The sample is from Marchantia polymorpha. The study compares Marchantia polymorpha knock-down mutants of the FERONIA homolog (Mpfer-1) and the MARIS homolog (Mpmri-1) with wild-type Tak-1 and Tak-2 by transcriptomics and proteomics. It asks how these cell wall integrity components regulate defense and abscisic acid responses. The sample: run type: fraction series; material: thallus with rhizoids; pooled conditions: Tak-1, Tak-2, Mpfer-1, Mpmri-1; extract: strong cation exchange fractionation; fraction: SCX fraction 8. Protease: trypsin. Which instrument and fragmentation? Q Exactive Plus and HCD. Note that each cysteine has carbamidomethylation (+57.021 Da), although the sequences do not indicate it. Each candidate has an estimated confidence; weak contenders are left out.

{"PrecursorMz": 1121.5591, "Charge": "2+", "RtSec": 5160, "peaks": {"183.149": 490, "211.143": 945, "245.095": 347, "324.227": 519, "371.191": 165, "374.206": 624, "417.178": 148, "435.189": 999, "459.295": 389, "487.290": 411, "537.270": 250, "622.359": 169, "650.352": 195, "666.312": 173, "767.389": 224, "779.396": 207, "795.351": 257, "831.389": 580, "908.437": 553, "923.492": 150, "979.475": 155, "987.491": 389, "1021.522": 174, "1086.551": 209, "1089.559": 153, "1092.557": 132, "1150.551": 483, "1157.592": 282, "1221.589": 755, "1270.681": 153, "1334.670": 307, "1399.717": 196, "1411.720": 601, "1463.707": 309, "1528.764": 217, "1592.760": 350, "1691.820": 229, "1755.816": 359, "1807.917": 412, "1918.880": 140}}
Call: LPLYYEEIAYRPGLEPM(ox)TA, 0.99
Formula: C104H156N22O31S | Monoisotopic mass: 2241.1028 Da | Intensity explained: 99% | Backbone bonds with an ion: 11 of 18 | Source protein: Proteasome subunit beta (AXG93_1772s1000, A0A176WGP5) | Location: 210-228 | Taxon: Marchantia polymorpha | Neutral mass: 2241.104 Da
Fragment ions:
ion	m/z
a2	183.149
b2	211.143
internal PM(ox)	245.095
b3	324.227
y4-CH4SO	371.191
internal PLY	374.206
y4-H2O	417.178
y4	435.189
a4	459.295
b4	487.290
internal PLYY	537.270
a5	622.359
b5	650.352
internal PLYYE	666.312
y8-CH4SO	767.389
b6	779.396
internal PLYYEE	795.351
y8	831.389
b7	908.437
y9-CH4SO	923.492
y9	987.491
b8	1021.522
y10-CH4SO	1086.551
precursor-CH4SO++	1089.559
b9	1092.557
y10	1150.551
y11-CH4SO	1157.592
y11	1221.589
y12-CH4SO	1270.681
y12	1334.670
y13-CH4SO	1399.717
b11	1411.720
y13	1463.707
y14-CH4SO	1528.764
y14	1592.760
y15-CH4SO	1691.820
y15	1755.816
b15	1807.917
y16	1918.880